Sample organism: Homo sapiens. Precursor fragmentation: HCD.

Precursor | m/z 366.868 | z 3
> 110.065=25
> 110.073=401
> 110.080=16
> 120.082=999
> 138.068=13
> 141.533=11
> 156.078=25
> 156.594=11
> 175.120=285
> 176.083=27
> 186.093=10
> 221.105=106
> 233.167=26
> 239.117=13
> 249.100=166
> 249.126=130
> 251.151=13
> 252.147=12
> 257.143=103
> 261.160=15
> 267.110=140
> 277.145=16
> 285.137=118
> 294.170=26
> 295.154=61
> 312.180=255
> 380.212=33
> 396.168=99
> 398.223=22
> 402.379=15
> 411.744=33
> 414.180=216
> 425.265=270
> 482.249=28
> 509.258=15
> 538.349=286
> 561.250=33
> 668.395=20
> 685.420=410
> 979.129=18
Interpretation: FEHFLLHR
Estimated confidence: confident, 99%
PTMs: none | Molecular formula: C53H75N15O11 | Bonds covered: 6 of 7
Assignments:
175.120  y1
312.180  y2
156.594  y2++
425.265  y3
538.349  y4
685.420  y5
411.744  y6++
414.180  b3
561.250  b4
294.170  y2-H2O
295.154  y2-NH3
668.395  y5-NH3
396.168  b3-H2O
249.126  a2
233.167  internal FL-CO
239.117  internal EH-CO
249.100  internal EH-H2O
251.151  internal LH
257.143  internal HF-CO
261.160  internal FL
267.110  internal EH
285.137  internal HF
398.223  internal HFL
110.073  imm. H
120.082  imm. F